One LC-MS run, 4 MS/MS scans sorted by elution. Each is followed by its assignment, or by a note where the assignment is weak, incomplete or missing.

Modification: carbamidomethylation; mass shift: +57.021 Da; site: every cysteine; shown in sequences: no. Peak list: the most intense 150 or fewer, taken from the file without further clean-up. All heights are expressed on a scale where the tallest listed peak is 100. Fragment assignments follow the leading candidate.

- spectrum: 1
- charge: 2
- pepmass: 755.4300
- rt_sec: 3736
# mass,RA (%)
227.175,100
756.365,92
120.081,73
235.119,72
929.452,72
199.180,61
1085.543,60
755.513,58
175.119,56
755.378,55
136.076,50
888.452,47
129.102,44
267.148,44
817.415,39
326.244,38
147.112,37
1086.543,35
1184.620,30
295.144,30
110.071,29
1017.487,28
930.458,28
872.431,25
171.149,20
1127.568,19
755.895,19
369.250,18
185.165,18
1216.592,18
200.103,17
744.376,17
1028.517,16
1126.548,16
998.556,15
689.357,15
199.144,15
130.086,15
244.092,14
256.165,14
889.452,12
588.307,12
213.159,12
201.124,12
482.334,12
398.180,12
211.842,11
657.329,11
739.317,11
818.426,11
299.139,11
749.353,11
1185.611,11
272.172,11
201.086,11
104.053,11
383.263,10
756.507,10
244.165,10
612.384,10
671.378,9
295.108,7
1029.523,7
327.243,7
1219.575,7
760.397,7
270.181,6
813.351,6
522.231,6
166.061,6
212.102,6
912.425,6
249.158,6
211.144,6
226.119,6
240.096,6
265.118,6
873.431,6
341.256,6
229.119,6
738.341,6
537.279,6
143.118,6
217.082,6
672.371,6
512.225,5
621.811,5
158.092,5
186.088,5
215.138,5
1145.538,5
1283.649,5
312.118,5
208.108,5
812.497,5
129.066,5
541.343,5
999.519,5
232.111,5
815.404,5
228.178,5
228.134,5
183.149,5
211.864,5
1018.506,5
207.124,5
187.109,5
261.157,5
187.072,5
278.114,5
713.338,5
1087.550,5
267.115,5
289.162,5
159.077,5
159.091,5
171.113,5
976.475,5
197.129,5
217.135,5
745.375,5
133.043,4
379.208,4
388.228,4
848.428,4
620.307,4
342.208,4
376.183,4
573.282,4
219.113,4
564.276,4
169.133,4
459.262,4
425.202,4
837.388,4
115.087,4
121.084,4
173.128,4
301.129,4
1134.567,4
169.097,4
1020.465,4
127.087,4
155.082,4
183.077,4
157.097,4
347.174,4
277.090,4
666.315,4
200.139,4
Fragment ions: none made
Proposed peptides: no reliable match
Measured neutral mass: 1508.845 Da

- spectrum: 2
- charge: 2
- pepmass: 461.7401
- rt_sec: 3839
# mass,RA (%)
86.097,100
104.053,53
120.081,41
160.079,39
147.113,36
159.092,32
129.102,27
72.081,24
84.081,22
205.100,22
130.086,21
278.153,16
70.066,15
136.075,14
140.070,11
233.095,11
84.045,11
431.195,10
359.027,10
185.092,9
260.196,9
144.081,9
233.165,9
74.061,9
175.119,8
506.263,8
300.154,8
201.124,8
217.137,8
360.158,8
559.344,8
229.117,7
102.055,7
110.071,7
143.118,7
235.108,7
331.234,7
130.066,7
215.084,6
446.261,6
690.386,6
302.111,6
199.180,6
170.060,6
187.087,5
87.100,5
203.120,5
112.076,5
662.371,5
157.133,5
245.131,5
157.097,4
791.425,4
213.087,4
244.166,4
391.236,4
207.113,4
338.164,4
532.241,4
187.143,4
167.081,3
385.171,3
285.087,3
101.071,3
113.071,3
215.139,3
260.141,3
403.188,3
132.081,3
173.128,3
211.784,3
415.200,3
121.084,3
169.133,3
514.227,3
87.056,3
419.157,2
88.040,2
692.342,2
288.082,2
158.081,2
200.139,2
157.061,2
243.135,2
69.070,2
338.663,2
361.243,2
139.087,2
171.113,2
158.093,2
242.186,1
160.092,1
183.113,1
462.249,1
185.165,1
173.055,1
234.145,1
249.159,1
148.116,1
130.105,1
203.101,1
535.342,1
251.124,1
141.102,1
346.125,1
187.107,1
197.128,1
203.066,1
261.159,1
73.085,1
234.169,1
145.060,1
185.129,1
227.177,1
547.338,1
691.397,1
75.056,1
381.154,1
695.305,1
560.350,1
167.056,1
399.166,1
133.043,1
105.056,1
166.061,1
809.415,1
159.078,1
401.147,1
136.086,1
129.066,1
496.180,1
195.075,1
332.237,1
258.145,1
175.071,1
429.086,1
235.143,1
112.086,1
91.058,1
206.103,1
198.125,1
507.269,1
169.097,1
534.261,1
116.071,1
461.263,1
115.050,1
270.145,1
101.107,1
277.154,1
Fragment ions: 147.113 -> y1 +K, 260.196 -> y2 +I, 331.234 -> y3 +A, 446.261 -> y4 +D, 559.344 -> y5 +I, 690.386 -> y6 +M, 791.425 -> y7 +T, 233.095 -> b2 +MT, 129.102 -> y1-18, 130.086 -> y1-17, 242.186 -> y2-18, 215.084 -> b2-18, 346.125 -> b3-18, 205.100 -> a2, 300.154 -> int. IDA, 360.158 -> int. MID, 431.195 -> int. MIDA, 74.061 -> T immonium, 84.081 -> K-17 immonium, 86.097 -> L/I immonium, 88.040 -> D immonium, 101.107 -> K immonium, 104.053 -> M immonium, 87.100 -> L/I immonium+i, 105.056 -> M immonium+i, 130.105 -> y1-18+i, 148.116 -> y1+i, 206.103 -> a2+i, 332.237 -> y3+i, 560.350 -> y5+i
Proposed peptides:
  MTMIDAIK, 0.99
Bonds covered: 7 of 7; Measured neutral mass: 921.466 Da

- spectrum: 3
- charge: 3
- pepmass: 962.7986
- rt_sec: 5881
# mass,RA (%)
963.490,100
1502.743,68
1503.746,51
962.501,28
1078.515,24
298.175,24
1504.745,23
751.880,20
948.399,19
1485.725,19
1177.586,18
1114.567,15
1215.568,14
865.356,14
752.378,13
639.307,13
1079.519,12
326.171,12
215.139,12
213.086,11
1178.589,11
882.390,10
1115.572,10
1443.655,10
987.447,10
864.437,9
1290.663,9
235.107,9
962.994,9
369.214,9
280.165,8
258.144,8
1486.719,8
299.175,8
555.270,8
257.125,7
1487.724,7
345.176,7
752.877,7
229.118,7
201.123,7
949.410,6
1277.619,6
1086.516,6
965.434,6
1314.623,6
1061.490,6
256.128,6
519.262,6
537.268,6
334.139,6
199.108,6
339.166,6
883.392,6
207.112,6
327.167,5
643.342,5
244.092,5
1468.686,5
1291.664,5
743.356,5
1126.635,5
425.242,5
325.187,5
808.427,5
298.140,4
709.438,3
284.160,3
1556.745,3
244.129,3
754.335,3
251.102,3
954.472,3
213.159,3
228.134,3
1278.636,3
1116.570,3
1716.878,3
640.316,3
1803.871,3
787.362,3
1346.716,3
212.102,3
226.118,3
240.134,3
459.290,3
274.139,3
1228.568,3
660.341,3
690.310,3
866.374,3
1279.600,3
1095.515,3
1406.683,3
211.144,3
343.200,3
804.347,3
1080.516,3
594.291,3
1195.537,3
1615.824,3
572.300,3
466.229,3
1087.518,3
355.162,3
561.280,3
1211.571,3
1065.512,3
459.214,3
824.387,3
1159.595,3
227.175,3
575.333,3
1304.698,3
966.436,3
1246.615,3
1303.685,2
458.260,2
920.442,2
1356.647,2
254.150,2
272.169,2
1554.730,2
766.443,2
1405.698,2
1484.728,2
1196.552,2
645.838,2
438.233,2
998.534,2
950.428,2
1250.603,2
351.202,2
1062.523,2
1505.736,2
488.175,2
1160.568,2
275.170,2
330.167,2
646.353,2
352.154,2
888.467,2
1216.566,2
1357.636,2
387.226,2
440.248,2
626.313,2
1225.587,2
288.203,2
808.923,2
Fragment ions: none made
Proposed peptides: no peptide assigned
Measured neutral mass: 2885.374 Da

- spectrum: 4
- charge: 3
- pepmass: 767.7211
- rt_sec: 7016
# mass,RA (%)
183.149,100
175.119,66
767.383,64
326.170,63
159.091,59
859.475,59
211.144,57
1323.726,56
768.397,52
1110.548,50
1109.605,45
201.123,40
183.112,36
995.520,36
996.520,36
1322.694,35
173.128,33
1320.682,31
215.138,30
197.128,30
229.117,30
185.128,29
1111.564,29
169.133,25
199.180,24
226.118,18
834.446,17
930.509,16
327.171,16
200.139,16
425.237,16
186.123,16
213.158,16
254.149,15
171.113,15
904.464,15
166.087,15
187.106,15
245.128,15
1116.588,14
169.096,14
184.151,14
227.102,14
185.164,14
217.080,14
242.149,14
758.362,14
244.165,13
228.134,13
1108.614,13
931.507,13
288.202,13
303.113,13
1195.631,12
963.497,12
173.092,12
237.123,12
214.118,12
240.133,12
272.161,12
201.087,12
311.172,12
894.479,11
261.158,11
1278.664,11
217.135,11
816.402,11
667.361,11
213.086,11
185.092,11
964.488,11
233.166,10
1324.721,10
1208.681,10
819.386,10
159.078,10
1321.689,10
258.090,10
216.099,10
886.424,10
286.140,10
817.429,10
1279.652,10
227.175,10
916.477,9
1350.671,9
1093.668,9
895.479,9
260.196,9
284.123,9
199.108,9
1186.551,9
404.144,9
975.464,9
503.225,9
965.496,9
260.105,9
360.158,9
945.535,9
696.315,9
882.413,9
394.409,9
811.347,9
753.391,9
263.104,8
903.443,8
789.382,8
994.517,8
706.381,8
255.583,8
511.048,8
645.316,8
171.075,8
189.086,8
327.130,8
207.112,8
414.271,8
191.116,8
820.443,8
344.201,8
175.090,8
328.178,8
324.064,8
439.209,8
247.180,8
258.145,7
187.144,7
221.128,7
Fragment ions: none made
Proposed peptides: no peptide assigned
Measured neutral mass: 2300.141 Da

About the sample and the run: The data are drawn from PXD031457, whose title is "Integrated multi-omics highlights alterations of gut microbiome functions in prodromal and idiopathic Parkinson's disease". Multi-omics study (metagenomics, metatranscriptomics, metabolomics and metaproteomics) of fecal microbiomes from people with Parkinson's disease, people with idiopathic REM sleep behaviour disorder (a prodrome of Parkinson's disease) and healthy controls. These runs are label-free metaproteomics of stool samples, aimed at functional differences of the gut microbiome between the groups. Sample conditions: organism: human gut metagenome; material: feces. The peptides come from proteins digested with trypsin. What were the spectra measured on? Q Exactive HF.